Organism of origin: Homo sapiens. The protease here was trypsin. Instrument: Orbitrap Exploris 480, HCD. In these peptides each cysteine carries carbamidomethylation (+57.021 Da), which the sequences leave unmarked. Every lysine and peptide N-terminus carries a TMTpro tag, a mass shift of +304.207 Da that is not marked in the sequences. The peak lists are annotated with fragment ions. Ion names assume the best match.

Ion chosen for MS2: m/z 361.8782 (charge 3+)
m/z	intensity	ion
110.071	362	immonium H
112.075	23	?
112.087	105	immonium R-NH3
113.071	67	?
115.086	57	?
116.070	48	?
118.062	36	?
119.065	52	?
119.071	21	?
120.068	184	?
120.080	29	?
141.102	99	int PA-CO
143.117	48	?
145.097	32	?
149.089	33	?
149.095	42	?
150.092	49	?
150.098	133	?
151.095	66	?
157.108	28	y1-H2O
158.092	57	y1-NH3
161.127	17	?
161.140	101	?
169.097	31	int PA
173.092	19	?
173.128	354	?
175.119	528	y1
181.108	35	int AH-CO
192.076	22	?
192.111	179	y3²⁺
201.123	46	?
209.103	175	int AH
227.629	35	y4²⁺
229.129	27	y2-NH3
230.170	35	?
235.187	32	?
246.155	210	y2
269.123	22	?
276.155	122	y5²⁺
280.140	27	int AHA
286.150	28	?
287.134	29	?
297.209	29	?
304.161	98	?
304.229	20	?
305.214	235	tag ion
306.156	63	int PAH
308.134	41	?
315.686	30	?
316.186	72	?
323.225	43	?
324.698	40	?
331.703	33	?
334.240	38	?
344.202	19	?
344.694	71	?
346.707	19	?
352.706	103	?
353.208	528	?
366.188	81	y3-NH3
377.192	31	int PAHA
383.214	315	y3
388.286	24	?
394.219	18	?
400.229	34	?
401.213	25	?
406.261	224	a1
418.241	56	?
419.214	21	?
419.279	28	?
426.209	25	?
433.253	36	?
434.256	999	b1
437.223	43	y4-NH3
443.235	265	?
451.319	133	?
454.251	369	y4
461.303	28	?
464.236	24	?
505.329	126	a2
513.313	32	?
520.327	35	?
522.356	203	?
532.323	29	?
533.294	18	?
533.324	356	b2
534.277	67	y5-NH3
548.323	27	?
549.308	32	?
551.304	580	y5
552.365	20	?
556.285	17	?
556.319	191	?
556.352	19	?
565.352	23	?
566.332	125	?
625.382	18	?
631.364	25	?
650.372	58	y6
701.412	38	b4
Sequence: Q(+0.98)VPAHAR
Reliability: very strong
Modified residues: deamidation on Q1 | Calculated monoisotopic mass: 1082.6157 Da | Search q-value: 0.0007 | From protein: Complement factor B (CFB, P00751) | Position in protein: 733-739 | Protein's organism: Homo sapiens | Neutral mass: 1082.613 Da | Order not shown by the fragments: none